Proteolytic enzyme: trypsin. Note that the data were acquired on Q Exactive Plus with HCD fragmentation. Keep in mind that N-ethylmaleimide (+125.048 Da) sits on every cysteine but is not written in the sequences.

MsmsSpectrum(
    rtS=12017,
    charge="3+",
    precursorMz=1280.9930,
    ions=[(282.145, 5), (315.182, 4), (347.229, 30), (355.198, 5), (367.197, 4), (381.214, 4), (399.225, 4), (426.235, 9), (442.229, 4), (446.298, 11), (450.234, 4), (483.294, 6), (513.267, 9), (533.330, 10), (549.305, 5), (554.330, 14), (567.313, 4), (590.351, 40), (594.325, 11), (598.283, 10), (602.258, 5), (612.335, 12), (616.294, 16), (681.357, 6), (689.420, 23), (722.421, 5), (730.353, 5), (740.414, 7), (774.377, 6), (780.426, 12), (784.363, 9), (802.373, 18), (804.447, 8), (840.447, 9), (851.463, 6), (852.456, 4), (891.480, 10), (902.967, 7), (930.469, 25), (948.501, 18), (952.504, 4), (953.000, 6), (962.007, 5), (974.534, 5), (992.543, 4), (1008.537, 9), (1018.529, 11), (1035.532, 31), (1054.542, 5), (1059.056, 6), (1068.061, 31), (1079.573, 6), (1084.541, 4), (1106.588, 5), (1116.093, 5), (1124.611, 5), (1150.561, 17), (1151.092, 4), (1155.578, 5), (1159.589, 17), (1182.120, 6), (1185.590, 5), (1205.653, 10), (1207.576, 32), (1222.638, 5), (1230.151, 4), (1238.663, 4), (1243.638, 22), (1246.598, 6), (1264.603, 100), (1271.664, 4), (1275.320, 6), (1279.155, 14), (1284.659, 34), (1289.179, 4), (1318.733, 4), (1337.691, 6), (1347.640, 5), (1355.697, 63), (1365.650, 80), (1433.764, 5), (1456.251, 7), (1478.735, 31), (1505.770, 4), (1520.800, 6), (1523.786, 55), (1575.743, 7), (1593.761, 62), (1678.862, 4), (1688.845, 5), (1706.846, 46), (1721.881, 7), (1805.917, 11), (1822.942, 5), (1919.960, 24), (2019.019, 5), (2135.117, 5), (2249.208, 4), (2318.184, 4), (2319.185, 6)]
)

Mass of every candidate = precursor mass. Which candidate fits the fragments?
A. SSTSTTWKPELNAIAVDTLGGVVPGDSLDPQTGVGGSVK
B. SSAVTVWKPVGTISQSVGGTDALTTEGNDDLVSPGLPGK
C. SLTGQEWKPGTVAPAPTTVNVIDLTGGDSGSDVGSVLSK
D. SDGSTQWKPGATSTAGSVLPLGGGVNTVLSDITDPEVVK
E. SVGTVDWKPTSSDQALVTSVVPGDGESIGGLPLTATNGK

C; SLTGQEWKPGTVAPAPTTVNVIDLTGGDSGSDVGSVLSK.

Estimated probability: 0.99
Annotation: y14 = 1264.603; y15 = 1365.650; b13 = 1355.697; y17 = 1593.761; b15 = 1523.786; y18 = 1706.846; y6 = 590.351; b12 = 1284.659; y13 = 1207.576; y11 = 1035.532; b21²⁺ = 1068.061; y16 = 1478.735; y3 = 347.229; b8 = 930.469; y20 = 1919.960; y7 = 689.420; y26²⁺ = 1243.638; y10 = 948.501; b7 = 802.373; y24²⁺ = 1159.589; y12 = 1150.561; b6 = 616.294; y27²⁺ = 1279.155; internal-PTTVNV = 612.335; y4 = 446.298; y19 = 1805.917; b20²⁺ = 1018.529; b6-H2O = 598.283; y9 = 891.480; y5 = 533.330; b7-H2O = 784.363; internal-PTTVN = 513.267; internal-PGTVA = 426.235; y8 = 804.447; b17 = 1721.881; b18-H2O²⁺ = 902.967; y31²⁺ = 1456.251; y17-H2O = 1575.743; y24 13C = 2319.185; b21-H2O²⁺ = 1059.056; y14-H2O = 1246.598; b23²⁺ = 1182.120; b13-H2O = 1337.691; a7 = 774.377; b19-NH3²⁺ = 953.000; prec-NH3³⁺ = 1275.320; b22²⁺ = 1124.611; internal-PGTV = 355.198; y18-H2O = 1688.845; y15-H2O = 1347.640; y21 = 2019.019; b21 = 2135.117; b18 = 1822.942; b11 = 1185.590; b22-NH3²⁺ = 1116.093; internal-WK = 315.182; internal-PAPTTV = 567.313; b15-H2O = 1505.770; b10 = 1084.541; internal-PAPT = 367.197; b25²⁺ = 1289.179; b24²⁺ = 1238.663; internal-NVID = 442.229; y24 = 2318.184; b24-NH3²⁺ = 1230.151; internal-PTTV = 399.225; b19-H2O²⁺ = 952.504